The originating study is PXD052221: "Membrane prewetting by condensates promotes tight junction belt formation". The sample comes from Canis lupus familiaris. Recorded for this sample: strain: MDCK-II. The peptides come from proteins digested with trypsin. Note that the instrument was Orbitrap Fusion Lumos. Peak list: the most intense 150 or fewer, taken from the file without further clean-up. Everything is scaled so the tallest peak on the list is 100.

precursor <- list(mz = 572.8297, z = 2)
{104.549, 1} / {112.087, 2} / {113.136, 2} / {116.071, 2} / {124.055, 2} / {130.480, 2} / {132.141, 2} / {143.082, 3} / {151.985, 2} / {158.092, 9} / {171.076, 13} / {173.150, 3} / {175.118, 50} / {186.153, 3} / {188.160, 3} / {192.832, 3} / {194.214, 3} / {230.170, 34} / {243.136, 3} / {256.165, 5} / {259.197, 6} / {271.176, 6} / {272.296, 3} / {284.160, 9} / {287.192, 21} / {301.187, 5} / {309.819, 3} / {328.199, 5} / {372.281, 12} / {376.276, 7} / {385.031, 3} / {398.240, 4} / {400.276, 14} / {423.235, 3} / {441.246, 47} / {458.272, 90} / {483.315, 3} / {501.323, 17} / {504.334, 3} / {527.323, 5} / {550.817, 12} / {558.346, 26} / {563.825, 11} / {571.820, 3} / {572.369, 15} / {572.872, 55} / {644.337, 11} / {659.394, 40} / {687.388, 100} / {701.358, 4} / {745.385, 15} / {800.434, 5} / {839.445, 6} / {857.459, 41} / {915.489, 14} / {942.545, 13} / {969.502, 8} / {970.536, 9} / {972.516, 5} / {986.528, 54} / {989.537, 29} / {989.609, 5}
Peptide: [+229.1629]-GLTGEP[+15.9949]GLR - 90%
Elemental formula: C46[13C]4H86N13[15N]O16; Monoisotopic mass: 1143.6451 Da; Precursor error: -0.2 ppm; Bonds covered: 8 of 8; From protein: Collagen alpha-1(XVII) chain (COL17A1, Q9N281)
Interpreted peaks:
* 112.09 = immonium R-NH3
* 143.08 = int. P[+15.9949]G-CO
* 158.09 = y1-NH3
* 171.08 = int. P[+15.9949]G
* 175.12 = y1
* 230.17 = whole tag
* 259.20 = a1
* 271.18 = y2-NH3
* 284.16 = int. P[+15.9949]GL
* 287.19 = b1
* 328.20 = y3-NH3
* 372.28 = a2
* 400.28 = b2
* 441.25 = y4-NH3
* 458.27 = y4
* 483.32 = b3-H2O
* 501.32 = b3
* 558.35 = b4
* 563.83 = precursor-H2O 2+
* 644.34 = y6
* 659.39 = a5
* 687.39 = b5
* 745.39 = y7
* 800.43 = b6
* 839.45 = b7-H2O
* 857.46 = b7
* 942.55 = a8
* 970.54 = b8